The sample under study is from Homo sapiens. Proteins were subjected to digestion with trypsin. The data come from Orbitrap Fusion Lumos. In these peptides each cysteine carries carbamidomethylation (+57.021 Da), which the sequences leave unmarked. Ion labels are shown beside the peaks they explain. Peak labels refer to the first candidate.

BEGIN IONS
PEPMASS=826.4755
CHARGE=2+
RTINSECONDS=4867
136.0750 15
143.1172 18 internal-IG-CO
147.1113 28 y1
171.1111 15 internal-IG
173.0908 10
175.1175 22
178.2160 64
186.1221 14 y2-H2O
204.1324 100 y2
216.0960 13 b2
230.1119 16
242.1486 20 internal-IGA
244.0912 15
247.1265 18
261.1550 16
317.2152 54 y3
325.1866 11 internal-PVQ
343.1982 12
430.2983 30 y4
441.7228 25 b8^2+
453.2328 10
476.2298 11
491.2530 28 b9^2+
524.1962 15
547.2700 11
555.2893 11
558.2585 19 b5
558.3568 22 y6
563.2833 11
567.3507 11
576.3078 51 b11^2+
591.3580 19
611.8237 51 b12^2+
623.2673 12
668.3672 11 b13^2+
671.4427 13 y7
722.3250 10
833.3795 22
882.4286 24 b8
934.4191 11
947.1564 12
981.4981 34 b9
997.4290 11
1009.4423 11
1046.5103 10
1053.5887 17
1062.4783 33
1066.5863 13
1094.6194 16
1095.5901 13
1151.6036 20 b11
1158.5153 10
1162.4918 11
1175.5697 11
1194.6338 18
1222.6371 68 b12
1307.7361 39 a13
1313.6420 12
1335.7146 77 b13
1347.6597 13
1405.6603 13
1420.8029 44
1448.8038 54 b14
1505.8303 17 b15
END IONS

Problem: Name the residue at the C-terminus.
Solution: Lysine (K)

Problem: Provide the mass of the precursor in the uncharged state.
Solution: Using (m/z − 1.00728) × 2, the mass is 1650.936 Da.

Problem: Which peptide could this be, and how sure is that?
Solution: SQEGRPVQVIGALIGK
Estimated confidence: confident, 99%